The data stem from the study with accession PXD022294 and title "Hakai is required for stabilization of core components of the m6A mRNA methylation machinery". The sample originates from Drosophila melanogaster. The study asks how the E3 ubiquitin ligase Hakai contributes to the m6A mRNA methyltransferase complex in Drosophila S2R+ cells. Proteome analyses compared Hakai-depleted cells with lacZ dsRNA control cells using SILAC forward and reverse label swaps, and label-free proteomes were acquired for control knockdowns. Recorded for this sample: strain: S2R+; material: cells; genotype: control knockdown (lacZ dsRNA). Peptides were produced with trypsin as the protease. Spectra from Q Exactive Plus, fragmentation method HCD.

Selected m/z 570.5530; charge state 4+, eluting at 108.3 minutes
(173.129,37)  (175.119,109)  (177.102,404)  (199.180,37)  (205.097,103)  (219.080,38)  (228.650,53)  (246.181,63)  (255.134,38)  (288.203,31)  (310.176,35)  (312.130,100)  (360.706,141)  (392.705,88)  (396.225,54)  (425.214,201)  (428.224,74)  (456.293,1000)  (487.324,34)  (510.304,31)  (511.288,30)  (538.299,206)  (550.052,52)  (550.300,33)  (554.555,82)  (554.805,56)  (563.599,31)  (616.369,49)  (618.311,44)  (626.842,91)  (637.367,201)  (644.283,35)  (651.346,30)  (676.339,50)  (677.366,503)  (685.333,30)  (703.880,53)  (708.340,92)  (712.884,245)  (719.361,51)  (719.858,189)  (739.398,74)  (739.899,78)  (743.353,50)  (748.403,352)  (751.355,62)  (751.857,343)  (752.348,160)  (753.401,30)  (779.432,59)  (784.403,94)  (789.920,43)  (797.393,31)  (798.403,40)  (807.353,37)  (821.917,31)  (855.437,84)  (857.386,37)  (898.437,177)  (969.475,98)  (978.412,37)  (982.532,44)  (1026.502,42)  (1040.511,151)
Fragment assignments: y1+ = 175.12 | int(M[+15.9949]A) = 219.08 | y4++ = 228.65 | y2+ = 288.20 | b3+ = 312.13 | b7++ = 392.71 | b4+ = 425.21 | b8++ = 428.22 | y4+ = 456.29 | a5+ = 510.30 | b5+ = 538.30 | p-CH4SO++++ = 554.56 | p-CH4SO++++ isotope = 554.81 | y11++ = 626.84 | b6+ = 637.37 | y12++ = 677.37 | y13-H2O++ = 703.88 | y13++ = 712.88 | y14-H2O++ = 739.40 | y14-H2O++ isotope = 739.90 | y14++ = 748.40 | b7+ = 784.40 | y15-CH4SO++ = 789.92 | b15++ = 798.40 | y15++ = 821.92 | b8+ = 855.44 | y9+ = 982.53
Matches:
- SSHLIVM[+15.9949]AATNRPNSIDPALR, probability 0.99
Elemental formula: C96H163N31O31S
Monoisotopic mass: 2278.1852 Da
Mass error: -1.0 ppm
Share of listed intensity explained: 57%
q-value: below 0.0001
Order not shown by the fragments: S1-H3, N11-R12, P13-S15, I16-D17, P18-A19